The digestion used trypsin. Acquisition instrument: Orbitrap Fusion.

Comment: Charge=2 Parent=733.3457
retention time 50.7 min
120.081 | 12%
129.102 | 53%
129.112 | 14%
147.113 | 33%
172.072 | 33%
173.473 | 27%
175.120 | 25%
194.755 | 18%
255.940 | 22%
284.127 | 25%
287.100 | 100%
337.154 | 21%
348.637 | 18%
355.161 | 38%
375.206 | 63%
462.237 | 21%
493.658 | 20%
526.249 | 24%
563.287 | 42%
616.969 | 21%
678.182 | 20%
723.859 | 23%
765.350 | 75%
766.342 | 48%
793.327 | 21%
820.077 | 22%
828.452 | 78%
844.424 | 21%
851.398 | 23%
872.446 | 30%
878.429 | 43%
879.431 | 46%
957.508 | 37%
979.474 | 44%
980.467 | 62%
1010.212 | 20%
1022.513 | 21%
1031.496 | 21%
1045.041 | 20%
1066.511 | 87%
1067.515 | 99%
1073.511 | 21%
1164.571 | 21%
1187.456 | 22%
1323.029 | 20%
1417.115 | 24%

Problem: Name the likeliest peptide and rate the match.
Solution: GNDLSTISDTSPMK
Chance of being right: 99%

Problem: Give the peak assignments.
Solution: y(1)-H2O 129.10, y(1) 147.11, b(2) 172.07, b(3) 287.10, y(3) 375.21, y(4) 462.24, y(5) 563.29, y(7) 765.35, y(8) 878.43, y(8) isotope 879.43, y(9) 979.47, y(10) 1066.51, y(10) isotope 1067.52

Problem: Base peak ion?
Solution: At m/z 287.100 the ion is b(3), which denotes the first 3 residues (GND), charge 1+.

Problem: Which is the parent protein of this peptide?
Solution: Voltage-dependent P/Q-type calcium channel subunit alpha-1A (Cacna1a, P97445), residues 2061 to 2074.

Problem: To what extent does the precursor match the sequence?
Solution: Since the calculated m/z is 733.3456, the error works out to +0.2 ppm.

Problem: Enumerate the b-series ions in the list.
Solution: b2 and b3.